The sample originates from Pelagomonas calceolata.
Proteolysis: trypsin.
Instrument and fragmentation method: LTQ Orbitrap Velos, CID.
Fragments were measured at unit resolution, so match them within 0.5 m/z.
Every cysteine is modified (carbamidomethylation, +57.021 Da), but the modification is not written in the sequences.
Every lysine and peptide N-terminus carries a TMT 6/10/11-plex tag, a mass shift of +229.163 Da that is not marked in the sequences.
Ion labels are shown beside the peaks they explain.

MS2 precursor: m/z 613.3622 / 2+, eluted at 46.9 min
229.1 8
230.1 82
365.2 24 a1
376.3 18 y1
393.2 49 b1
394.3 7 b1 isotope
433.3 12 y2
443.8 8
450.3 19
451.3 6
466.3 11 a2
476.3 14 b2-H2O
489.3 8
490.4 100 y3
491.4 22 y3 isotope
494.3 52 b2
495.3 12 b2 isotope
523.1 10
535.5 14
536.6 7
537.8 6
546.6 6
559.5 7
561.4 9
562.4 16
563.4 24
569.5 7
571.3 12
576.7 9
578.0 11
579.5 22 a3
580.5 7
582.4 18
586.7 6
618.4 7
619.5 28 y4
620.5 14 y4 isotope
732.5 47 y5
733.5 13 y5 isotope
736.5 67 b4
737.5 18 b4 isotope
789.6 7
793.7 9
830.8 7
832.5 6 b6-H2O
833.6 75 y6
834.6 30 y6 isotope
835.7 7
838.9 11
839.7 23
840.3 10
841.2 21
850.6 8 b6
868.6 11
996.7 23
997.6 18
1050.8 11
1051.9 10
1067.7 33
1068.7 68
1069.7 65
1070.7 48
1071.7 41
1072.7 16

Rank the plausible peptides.
YTLEGGK (99%)

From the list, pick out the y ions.
y1, y2, y3, y4, y5 and y6.

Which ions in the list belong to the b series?
b1, b2, b4 and b6.

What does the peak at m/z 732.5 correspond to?
m/z: 732.5 | Ion: y5 | Description: the last 5 residues (LEGGK), charge 1+